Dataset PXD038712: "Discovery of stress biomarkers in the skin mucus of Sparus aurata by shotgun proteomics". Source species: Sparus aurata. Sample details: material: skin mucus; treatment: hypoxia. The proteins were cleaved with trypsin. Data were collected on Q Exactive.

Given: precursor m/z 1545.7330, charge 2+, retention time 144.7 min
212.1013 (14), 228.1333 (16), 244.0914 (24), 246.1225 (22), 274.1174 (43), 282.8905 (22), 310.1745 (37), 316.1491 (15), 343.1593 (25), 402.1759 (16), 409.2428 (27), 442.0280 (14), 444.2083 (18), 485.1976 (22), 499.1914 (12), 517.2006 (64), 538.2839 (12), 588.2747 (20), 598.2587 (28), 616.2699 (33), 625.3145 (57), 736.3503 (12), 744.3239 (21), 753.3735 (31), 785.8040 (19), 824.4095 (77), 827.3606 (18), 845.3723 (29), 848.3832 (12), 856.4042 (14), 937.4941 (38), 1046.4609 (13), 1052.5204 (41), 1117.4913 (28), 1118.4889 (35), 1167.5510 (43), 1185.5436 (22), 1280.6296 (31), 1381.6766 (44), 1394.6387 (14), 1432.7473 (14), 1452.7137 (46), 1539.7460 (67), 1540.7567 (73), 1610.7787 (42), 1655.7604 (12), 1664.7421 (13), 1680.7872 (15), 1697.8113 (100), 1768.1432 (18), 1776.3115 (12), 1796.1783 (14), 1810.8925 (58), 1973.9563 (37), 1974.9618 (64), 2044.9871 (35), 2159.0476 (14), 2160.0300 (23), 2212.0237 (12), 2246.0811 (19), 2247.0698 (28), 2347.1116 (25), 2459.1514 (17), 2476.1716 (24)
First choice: SWQDVQTSNAYLSASATLDDIAQSEVYK [0.99]
Mods: none | Elemental formula: C134H204N34O50 | Calculated monoisotopic mass: 3089.4466 Da | Precursor error: +1.6 ppm | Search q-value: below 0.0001 | Protein: Tpd52 like 2b (TPD52L2, A0A671Z1E7) | Position in protein: 100-127 | Protein's organism: Sparus aurata | Observed mass: 3089.451 Da | Order taken from the database: S1-W2, Y27-K28
Peak identities: 228.1333 = int(VQ) | 244.0914 = int(QD) | 246.1225 = a2 | 274.1174 = b2 | 310.1745 = y2 | 316.1491 = int(SEV) | 343.1593 = int(QDV) | 402.1759 = b3 | 409.2428 = y3 | 444.2083 = int(DVQT) | 499.1914 = b4-18 | 517.2006 = b4 | 538.2839 = y4 | 588.2747 = a5 | 598.2587 = b5-18 | 616.2699 = b5 | 625.3145 = y5 | 736.3503 = y6-17 | 744.3239 = b6 | 753.3735 = y6 | 824.4095 = y7 | 827.3606 = b7-18 | 845.3723 = b7 | 937.4941 = y8 | 1052.5204 = y9 | 1117.4913 = b10 | 1118.4889 = b10 iso1 | 1167.5510 = y10 | 1280.6296 = y11 | 1381.6766 = y12 | 1452.7137 = y13 | 1539.7460 = y14 | 1540.7567 = y14 iso1 | 1610.7787 = y15 | 1680.7872 = y16-17 | 1697.8113 = y16 | 1810.8925 = y17 | 1973.9563 = y18 | 1974.9618 = y18 iso1 | 2044.9871 = y19 | 2159.0476 = y20 | 2246.0811 = y21 | 2247.0698 = y21 iso1 | 2347.1116 = y22